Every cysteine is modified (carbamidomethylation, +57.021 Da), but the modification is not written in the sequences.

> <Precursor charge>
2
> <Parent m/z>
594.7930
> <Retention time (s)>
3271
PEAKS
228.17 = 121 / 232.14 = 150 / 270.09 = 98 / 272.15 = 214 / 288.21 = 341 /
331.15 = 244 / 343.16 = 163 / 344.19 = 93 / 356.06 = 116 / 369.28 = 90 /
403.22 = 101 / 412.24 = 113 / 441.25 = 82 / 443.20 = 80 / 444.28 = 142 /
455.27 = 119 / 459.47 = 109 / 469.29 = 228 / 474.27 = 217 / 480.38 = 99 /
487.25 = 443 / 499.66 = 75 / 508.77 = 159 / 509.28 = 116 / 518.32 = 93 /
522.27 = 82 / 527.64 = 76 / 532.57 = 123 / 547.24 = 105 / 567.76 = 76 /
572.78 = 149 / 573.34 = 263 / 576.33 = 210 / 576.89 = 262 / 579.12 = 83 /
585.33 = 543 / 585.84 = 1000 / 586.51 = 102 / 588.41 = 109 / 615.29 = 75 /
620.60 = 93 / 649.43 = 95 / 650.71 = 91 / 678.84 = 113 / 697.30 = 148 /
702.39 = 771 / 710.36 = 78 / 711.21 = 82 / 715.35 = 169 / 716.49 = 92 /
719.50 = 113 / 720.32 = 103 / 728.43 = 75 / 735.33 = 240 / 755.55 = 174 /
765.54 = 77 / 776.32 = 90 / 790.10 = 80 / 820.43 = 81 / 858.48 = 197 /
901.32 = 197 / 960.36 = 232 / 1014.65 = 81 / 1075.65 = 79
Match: TGGDGVEVADLR
Confidence in the match: high, 99%
Mods: none
Monoisotopic mass: 1187.5782 Da
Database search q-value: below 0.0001
From protein: Glucuronate isomerase (AB1Y20_017835, A0AB34JLC8)
Species: Prymnesium parvum
Neutral mass: 1187.571 Da
Residues the ladder does not order: T1-D4, G5-V6, L11-R12
Fragment annotation: 585.84 (precursor-18^2), 702.39 (y6), 487.25 (b6), 288.21 (y2), 573.34 (y5), 331.15 (b4), 469.29 (b6-18), 474.27 (y4), 901.32 (b10), 858.48 (y8), 715.35 (b8), 697.30 (b8-18), 403.22 (y3), 716.49 (b8 13C)

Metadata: The sample was taken from Prymnesium parvum. Experimental condition: strain: 12B1; material: lyophilized cell pellet; extract: tryptic peptides (urea/SDS lysate). Proteolysis was carried out with trypsin. Tandem mass spectra were obtained on Orbitrap Fusion by means of CID fragmentation. The fragment scans are low resolution (about ±0.5 m/z).